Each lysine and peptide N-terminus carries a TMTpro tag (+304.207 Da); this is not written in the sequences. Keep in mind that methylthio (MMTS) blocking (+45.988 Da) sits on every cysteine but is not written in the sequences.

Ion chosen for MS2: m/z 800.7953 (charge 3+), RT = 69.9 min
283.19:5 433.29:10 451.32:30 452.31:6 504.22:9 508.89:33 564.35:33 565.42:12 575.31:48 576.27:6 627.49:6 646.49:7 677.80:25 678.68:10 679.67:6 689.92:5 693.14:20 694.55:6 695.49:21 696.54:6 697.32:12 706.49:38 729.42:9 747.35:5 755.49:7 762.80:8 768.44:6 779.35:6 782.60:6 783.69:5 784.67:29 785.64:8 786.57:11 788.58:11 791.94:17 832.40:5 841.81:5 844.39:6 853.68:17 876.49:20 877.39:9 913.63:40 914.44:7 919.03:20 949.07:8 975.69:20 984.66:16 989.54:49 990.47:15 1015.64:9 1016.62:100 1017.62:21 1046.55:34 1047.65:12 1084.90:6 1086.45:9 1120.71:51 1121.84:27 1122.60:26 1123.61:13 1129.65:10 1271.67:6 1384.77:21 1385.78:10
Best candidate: QAAPGFIGPQLPSHMIK
Estimated confidence: confident
Modified residues: only the fixed ones
Elemental formula: C98[13C]14H180N24[15N]4O27S
Monoisotopic mass: 2399.3645 Da
Precursor error: -0.2 ppm
Share of listed intensity explained: 70%
Bond coverage: 13 of 16
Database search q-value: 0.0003
Ions assigned: y1 +K (451.32) | y2 +I (564.35) | y3 +M (695.49) | y4 +H (832.40) | y6 +PS (1016.62) | y7 +L (1129.65) | y9++ +PQ (677.80) | y10++ +G (706.49) | y11++ +I (762.80) | y14++ +PGF (913.63) | y15++ +A (949.07) | y16++ +A (984.66) | b1 +Q (433.29) | b2 +A (504.22) | b3 +A (575.31) | b5 +PG (729.42) | b6 +F (876.49) | b7 +I (989.54) | b8 +G (1046.55) | b10 +PQ (1271.67) | b11 +L (1384.77) | b11++ (693.14) | b14++ +PSH (853.68) | b15++ +M (919.03) | b14-H2O++ (844.39) | y6++ or y11+++ (508.89) | b16++ or y16-H2O++ (975.69) | y1 isotope (452.31) | y2 isotope (565.42) | b3 isotope (576.27) | y3 isotope (696.54) | b6 isotope (877.39) | b7 isotope (990.47) | y6 isotope (1017.62) | b8 isotope (1047.65) | b11 isotope (1385.78)

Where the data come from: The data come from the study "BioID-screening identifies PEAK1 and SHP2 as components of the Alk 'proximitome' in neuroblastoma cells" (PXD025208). Sample organism: Homo sapiens. The sample: strain: neuroblastoma cell line expressing inducible ALK-BirA*; material: cells; extract: streptavidin pull-down of biotinylated proteins. Proteins were digested with trypsin. The measurements used Orbitrap Fusion Lumos as the mass spectrometer and CID for fragmentation. Fragment masses are of low resolution, good to about 0.5 m/z.